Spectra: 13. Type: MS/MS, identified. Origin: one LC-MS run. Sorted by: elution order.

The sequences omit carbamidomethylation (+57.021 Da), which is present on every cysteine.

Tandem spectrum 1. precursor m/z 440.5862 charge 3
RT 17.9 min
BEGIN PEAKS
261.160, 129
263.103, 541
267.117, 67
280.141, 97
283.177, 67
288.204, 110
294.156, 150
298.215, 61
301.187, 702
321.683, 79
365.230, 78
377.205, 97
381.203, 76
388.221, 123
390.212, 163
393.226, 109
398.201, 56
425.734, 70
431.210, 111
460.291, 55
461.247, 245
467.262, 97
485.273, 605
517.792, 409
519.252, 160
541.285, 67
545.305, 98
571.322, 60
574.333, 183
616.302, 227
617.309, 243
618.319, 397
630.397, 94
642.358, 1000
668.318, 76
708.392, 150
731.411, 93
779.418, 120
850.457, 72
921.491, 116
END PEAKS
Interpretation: TAILAAHPGIAER
P(correct): 99%
Close rivals: none found
Measured neutral mass: 1318.737 Da
Order not fixed by the main ion series: T1-A2, G9-R13
Explained peaks: int. AAH = 280.141, int. AIL = 298.215, y6²⁺ = 321.683, y7-H2O²⁺ = 381.203, y7²⁺ = 390.212, int. LAAH = 393.226, y8²⁺ = 425.734, y9²⁺ = 461.247, y10²⁺ = 517.792, y5 = 545.305, y11²⁺ = 574.333, y6 = 642.358, y7 = 779.418, y8 = 850.457, y9 = 921.491

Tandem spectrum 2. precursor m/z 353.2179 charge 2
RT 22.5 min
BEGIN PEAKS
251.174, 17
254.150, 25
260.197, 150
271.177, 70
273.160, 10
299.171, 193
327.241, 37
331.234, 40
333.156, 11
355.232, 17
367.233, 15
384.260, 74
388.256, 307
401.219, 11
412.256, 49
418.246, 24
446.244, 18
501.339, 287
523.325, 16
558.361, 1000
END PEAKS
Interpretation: FGLGAIK
P(correct): 99%
Close rivals: none found
Measured neutral mass: 704.421 Da
Order not fixed by the main ion series: I6-K7
Explained peaks: y5²⁺ = 251.174, y2 = 260.197, int. GLGA = 299.171, y3 = 331.234, int. LGAI = 355.232, y4 = 388.256, a5 = 418.246, b5 = 446.244, y5 = 501.339, y6 = 558.361

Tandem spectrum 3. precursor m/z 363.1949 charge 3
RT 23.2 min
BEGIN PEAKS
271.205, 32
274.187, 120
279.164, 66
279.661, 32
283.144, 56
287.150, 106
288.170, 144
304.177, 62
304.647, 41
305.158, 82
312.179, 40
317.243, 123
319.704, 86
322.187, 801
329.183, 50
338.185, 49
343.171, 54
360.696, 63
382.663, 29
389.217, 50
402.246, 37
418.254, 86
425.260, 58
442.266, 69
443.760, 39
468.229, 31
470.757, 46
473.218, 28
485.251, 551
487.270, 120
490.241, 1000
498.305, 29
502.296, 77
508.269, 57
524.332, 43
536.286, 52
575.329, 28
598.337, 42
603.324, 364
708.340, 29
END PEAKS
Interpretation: FRADLYFR
P(correct): 98%
Close rivals: none found
Measured neutral mass: 1086.563 Da
Order not fixed by the main ion series: A3-D4, F7-R8
Explained peaks: b2-NH3 = 287.150, b2 = 304.177, y2-NH3 = 305.158, y2 = 322.187, int. RAD = 343.171, y3-NH3 = 468.229, y7²⁺ = 470.757, b4-NH3 = 473.218, y3 = 485.251, b4 = 490.241, a5 = 575.329, y4 = 598.337, b5 = 603.324

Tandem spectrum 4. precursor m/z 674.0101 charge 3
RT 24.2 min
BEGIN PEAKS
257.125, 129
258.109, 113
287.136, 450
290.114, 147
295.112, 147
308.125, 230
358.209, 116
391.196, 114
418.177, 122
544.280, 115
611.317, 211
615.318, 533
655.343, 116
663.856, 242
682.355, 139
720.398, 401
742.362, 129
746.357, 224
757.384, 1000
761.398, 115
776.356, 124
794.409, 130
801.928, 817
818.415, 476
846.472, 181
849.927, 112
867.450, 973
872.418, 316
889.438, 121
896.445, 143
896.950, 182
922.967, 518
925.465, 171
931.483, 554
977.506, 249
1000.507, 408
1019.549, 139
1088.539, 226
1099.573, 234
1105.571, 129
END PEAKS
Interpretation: SAQMYLNLVKDPGKAEQAG
P(correct): 99%
Close rivals: none found
Measured neutral mass: 2019.008 Da
Order not fixed by the main ion series: S1-A2, N7-L8, P12-G19
Explained peaks: y3-H2O = 257.125, y3-NH3 = 258.109, b3 = 287.136, int. MY = 295.112, int. YLN = 391.196, b4 = 418.177, int. PGKAEQ = 611.317, y13-NH3²⁺ = 655.343, y13²⁺ = 663.856, y14²⁺ = 720.398, y8 = 757.384, y15²⁺ = 801.928, y16²⁺ = 867.450, y9 = 872.418, y17-NH3²⁺ = 922.967, y17²⁺ = 931.483, y10 = 1000.507, y11 = 1099.573

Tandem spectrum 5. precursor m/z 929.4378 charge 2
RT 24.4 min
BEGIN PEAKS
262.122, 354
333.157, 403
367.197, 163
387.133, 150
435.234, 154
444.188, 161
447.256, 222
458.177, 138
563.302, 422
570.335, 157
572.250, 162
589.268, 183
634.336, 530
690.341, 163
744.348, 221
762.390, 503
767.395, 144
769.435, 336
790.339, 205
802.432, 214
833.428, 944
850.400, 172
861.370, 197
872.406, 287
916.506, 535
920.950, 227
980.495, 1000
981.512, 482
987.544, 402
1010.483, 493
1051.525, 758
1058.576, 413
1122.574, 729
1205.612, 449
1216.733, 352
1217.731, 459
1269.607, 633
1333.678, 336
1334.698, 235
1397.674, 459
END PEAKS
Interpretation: FNAQQM(ox)AAFAQAQLM(ox)R
P(correct): 99%
Close rivals: none found
Measured neutral mass: 1856.861 Da
Order not fixed by the main ion series: F1-N2, L14-R16
Explained peaks: b2 = 262.122, b3 = 333.157, y3 = 435.234, b4-NH3 = 444.188, y4 = 563.302, y5-CH4SO = 570.335, b5-NH3 = 572.250, b5 = 589.268, y5 = 634.336, y6 = 762.390, y7-CH4SO = 769.435, y7 = 833.428, b8-NH3 = 861.370, y8-CH4SO = 916.506, y8 = 980.495, y9 = 1051.525, y10-CH4SO = 1058.576, y10 = 1122.574, y11-CH4SO = 1205.612, y11 = 1269.607, y12 = 1397.674

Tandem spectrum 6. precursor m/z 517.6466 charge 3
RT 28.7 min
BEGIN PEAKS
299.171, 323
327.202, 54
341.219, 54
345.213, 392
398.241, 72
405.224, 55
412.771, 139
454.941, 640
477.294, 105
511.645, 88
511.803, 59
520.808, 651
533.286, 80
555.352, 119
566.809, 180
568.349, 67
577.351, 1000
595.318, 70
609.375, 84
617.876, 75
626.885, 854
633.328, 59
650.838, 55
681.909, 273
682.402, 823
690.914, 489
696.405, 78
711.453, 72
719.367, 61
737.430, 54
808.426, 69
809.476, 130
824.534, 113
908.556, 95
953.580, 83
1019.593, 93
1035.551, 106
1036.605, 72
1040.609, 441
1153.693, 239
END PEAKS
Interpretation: GLQVLSELRPLPTK
P(correct): 99%
Close rivals: none found
Measured neutral mass: 1549.918 Da
Order not fixed by the main ion series: G1-L2, P10-L11, P12-K14
Explained peaks: b3 = 299.171, y3-H2O = 327.202, int. LQV = 341.219, y3 = 345.213, b4 = 398.241, y7²⁺ = 412.771, y8²⁺ = 477.294, precursor-H2O³⁺ = 511.645, y9-H2O²⁺ = 511.803, y9²⁺ = 520.808, y5 = 555.352, y10-H2O²⁺ = 568.349, y10²⁺ = 577.351, y11-H2O²⁺ = 617.876, y11²⁺ = 626.885, y12-H2O²⁺ = 681.909, y12-NH3²⁺ = 682.402, y12²⁺ = 690.914, y6 = 711.453, y7 = 824.534, y8 = 953.580, y9 = 1040.609, y10 = 1153.693

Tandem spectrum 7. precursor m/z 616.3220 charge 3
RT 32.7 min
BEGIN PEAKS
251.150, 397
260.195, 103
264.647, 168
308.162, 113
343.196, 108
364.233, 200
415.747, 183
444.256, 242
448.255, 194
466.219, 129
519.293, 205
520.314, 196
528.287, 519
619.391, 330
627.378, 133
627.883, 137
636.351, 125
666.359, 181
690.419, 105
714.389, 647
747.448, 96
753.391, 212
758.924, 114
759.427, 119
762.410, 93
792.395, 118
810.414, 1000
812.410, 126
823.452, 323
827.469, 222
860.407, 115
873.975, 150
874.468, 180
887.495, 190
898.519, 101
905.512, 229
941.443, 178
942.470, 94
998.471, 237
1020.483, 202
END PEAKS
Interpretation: MGQDFVLSAALVSPQGAR
P(correct): 90%
Close rivals: none found
Measured neutral mass: 1845.944 Da
Order not fixed by the main ion series: M1-A9, P14-R18
Explained peaks: y5²⁺ = 264.647, y6²⁺ = 308.162, int. LSAA = 343.196, y5 = 528.287, y7 = 714.389, y8 = 827.469, y9 = 898.519, b10 = 1020.483
Likely also present: IHLVGVAGTGMGSFAGMLK, 3+, precursor 616.00. Ions: b2 = 251.150, y2 = 260.195, b3 = 364.233, y4 = 448.255, y5 = 519.293, b6 = 619.391, y6 = 666.359, b8 = 747.448, y7 = 753.391, y8 = 810.414, b10 = 905.512, y10 = 998.471

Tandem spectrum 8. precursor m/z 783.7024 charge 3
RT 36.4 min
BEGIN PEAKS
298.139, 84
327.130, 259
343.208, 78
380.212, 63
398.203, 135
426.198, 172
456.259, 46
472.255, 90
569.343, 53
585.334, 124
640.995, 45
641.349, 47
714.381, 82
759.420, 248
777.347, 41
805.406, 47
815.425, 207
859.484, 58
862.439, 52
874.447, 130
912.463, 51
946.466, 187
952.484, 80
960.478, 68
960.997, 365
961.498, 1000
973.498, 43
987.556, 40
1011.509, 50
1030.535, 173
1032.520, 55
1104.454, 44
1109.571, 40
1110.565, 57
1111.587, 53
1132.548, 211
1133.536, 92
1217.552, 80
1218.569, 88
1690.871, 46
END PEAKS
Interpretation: DTVCAGDTLGNIWMTEIEPAR
P(correct): 90%
Close rivals: none found
Measured neutral mass: 2348.085 Da
Order not fixed by the main ion series: D1-N11, P19-R21
Explained peaks: b3-H2O = 298.139, y3 = 343.208, y4 = 472.255, y5 = 585.334, y6 = 714.381, y7 = 815.425, y8 = 946.466, b11 = 1104.454, y9 = 1132.548, b12 = 1217.552

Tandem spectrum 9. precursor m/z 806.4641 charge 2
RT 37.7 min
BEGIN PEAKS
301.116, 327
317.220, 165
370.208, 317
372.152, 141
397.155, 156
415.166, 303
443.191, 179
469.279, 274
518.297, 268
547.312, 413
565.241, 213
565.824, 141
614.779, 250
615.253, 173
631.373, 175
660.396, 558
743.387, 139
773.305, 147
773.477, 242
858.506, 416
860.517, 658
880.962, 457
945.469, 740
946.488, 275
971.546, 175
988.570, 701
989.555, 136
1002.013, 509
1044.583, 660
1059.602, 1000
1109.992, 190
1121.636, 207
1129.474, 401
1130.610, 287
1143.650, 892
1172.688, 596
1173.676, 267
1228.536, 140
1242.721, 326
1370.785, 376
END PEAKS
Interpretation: LQQVVWNLLSNAVK
P(correct): 99%
Close rivals: none found
Measured neutral mass: 1610.914 Da
Order not fixed by the main ion series: L1-Q2, N7-L8, S10-N11, A12-K14
Explained peaks: y3 = 317.220, b3 = 370.208, b4 = 469.279, y5 = 518.297, y6 = 631.373, y8 = 858.506, y9 = 1044.583, y10 = 1143.650, y11 = 1242.721, y12 = 1370.785

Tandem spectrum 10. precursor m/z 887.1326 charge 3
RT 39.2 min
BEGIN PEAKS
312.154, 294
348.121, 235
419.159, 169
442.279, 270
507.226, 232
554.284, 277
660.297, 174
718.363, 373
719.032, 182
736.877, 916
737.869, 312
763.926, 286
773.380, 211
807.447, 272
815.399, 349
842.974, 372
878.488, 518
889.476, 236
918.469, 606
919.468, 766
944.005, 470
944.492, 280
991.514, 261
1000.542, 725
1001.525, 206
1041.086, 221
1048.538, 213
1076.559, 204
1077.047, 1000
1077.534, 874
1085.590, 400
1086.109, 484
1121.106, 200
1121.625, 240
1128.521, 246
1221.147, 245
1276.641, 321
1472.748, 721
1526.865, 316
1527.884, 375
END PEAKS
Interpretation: AM(ox)EAAGILMAASPAELGTTLQEALKR
P(correct): 90%
Close rivals: none found
Measured neutral mass: 2658.376 Da
Order not fixed by the main ion series: A1-M2, G6-I7, P13-R26
Explained peaks: b3 = 348.121, b4 = 419.159, b7 = 660.297, y14²⁺ = 763.926, b8 = 773.380, y15²⁺ = 807.447, y16²⁺ = 842.974, y17²⁺ = 878.488, y18²⁺ = 944.005, y19²⁺ = 1000.542, y21²⁺ = 1085.590, y22²⁺ = 1121.106, y24²⁺ = 1221.147, y14 = 1526.865

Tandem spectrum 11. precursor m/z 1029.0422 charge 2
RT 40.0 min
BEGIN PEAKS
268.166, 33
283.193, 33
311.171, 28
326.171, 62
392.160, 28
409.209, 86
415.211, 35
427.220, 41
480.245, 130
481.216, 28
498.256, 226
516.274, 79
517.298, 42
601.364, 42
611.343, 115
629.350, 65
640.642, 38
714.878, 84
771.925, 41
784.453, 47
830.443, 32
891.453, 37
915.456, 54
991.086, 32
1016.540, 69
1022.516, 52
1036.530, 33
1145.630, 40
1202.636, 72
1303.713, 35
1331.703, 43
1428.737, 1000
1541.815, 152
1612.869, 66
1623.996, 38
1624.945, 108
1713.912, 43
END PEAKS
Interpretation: ETLTALPEWSVEALDGVVK
P(correct): 90%
Close rivals: none found
Measured neutral mass: 2056.070 Da
Order not fixed by the main ion series: E1-L3, W9-L14, D15-K19
Explained peaks: b3-H2O = 326.171, b4-H2O = 427.220, b5-H2O = 498.256, b5 = 516.274, y5 = 517.298, b6-H2O = 611.343, b6 = 629.350, y13²⁺ = 714.878, y11 = 1202.636, y12 = 1331.703, y13 = 1428.737, y14 = 1541.815, y15 = 1612.869, y16 = 1713.912

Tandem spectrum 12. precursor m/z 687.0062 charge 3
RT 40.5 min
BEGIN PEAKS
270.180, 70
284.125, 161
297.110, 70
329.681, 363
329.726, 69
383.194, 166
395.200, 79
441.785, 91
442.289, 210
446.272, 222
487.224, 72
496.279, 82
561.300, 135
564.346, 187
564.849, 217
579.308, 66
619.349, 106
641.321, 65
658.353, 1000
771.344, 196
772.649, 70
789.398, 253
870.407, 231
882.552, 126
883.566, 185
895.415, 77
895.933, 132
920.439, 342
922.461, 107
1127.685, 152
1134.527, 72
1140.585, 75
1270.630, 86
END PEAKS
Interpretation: GLVPDAVLCDVMMPDLTGR
P(correct): 90%
Close rivals: none found
Measured neutral mass: 2057.997 Da
Order not fixed by the main ion series: G1-V3, P4-C9, D10-V11, L16-R19
Explained peaks: b3 = 270.180, int. PDA = 284.125, y6²⁺ = 329.681, int. VPDA = 383.194, y7²⁺ = 395.200, y4 = 446.272, int. PDAVL = 496.279, y5 = 561.300, y6-NH3 = 641.321, y6 = 658.353, y7 = 789.398, y16²⁺ = 895.415, y8 = 920.439, y10 = 1134.527, b12 = 1270.630

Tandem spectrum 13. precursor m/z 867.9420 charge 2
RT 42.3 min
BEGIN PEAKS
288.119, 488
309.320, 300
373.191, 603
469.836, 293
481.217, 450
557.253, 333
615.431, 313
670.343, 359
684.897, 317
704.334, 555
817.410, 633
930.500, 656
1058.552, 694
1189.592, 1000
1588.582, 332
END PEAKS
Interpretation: ILDEQAFLQMLQTNA
P(correct): 90%
Close rivals: none found
Measured neutral mass: 1733.869 Da
Order not fixed by the main ion series: I1-A6, L11-A15
Explained peaks: y3-NH3 = 288.119, int. LQM = 373.191, b6 = 670.343, b7 = 817.410, b8 = 930.500, b9 = 1058.552, b10 = 1189.592

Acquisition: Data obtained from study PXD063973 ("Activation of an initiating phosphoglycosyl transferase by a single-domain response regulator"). Source species: Myxococcus xanthus DK 1622. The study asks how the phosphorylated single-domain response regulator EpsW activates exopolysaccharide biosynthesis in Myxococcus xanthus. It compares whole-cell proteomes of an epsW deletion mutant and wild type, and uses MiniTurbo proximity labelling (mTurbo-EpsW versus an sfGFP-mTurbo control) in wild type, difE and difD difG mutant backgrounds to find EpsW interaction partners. Cells grown exponentially in 1% CTT broth; whole-cell SLS lysis, trypsin digest and DIA, or biotin labelling, streptavidin pull-down and on-bead digest with DDA; nanoLC C18, Orbitrap Exploris 480, HCD. Recorded for this sample: strain: DK1622 background; material: cells. The protease used was trypsin. Recorded with HCD fragmentation (instrument: Orbitrap Exploris 480).